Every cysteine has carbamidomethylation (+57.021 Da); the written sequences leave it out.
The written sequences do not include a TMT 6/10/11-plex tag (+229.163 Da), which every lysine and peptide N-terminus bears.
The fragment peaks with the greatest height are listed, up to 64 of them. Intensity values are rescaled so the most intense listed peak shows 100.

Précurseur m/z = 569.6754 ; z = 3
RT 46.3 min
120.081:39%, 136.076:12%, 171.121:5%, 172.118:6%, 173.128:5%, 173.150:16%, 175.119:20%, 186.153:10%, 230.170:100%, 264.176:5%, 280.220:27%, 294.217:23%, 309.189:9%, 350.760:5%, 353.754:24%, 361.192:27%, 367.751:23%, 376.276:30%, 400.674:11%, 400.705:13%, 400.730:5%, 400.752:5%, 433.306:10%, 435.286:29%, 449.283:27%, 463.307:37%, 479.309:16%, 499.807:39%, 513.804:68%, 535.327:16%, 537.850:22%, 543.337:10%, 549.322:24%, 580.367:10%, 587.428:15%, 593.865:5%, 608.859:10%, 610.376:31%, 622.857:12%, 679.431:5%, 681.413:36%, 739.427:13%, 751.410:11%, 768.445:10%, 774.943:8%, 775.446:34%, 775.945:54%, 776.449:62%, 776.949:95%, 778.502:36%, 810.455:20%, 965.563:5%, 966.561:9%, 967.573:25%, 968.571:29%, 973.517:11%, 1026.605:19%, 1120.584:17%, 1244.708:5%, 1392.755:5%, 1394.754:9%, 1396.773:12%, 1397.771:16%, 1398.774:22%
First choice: KFYEAFSK (high, 99%)
Mods: only the fixed ones; Intensity explained: 40%; Backbone bonds with an ion: 7 of 7; Protein match: Heat shock protein HSP 90-beta (Hsp90ab1, P34058); Position in protein: 428-435; Neutral mass: 1706.004 Da; Stretches of unproven order: none
Identified fragments: immonium F = 120.081; immonium Y = 136.076; tag ion = 230.170; b1++ = 294.217; b2++ = 367.751; y1 = 376.276; b3++ = 449.283; y2 = 463.307; b4++ = 513.804; b5++ = 549.322; b1 = 587.428; y3 = 610.376; b6++ = 622.857; y4 = 681.413; y5 = 810.455; y6 = 973.517; b4 = 1026.605; y7 = 1120.584; b6 = 1244.708

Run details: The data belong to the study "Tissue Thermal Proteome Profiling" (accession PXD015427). The sample was taken from Rattus norvegicus. The proteins had been digested by trypsin. Measured on Q Exactive (HCD).